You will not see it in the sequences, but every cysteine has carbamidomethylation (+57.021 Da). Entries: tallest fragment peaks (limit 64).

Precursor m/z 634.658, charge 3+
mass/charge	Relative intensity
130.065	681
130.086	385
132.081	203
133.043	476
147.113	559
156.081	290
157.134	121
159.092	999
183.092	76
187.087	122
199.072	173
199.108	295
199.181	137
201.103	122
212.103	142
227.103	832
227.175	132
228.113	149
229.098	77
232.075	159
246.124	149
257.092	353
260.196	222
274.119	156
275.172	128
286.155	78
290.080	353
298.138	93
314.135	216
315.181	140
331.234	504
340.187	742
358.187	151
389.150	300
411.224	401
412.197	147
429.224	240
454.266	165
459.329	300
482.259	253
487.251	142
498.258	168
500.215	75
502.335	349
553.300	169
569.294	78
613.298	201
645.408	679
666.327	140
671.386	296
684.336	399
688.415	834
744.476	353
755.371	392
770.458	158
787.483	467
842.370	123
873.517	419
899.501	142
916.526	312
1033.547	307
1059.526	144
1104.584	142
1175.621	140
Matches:
1. WSPELAAACEVWK[Carbamyl]AIK: probable
Bond coverage: 12 of 15
Neutral mass: 1900.952 Da
Order taken from the database: W1-S2, P3-E4, A8-C9
Fragment matches: {"147.113": "y1 +K", "260.196": "y2 +I", "331.234": "y3 +A", "502.335": "y4 +K[Carbamyl]", "688.415": "y5 +W", "787.483": "y6 +V", "916.526": "y7 +E", "274.119": "b2 +WS", "500.215": "b4 +PE", "613.298": "b5 +L", "684.336": "b6 +A", "755.371": "b7 +A", "130.086": "y1-NH3", "671.386": "y5-NH3", "770.458": "y6-NH3", "899.501": "y7-NH3", "1059.526": "y8-NH3", "666.327": "b6-H2O", "246.124": "a2", "314.135": "int. SPE", "340.187": "int. PEL", "389.150": "int. CEV", "411.224": "int. PELA", "429.224": "int. WK[Carbamyl]A", "482.259": "int. PELAA", "553.300": "int. PELAAA", "133.043": "Imm-C(cam)", "159.092": "Imm-W"}

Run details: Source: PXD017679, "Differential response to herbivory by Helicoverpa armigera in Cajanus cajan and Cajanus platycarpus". Organism: Cajanus cajan. Leaf proteomes of pod borer susceptible Cajanus cajan and resistant wild relative Cajanus platycarpus are compared after Helicoverpa armigera herbivory. The design likely includes control and herbivore-fed leaves at time points such as 96 h. Sample details: material: leaf. The sample was digested using trypsin. For these measurements the instrument was Q Exactive HF.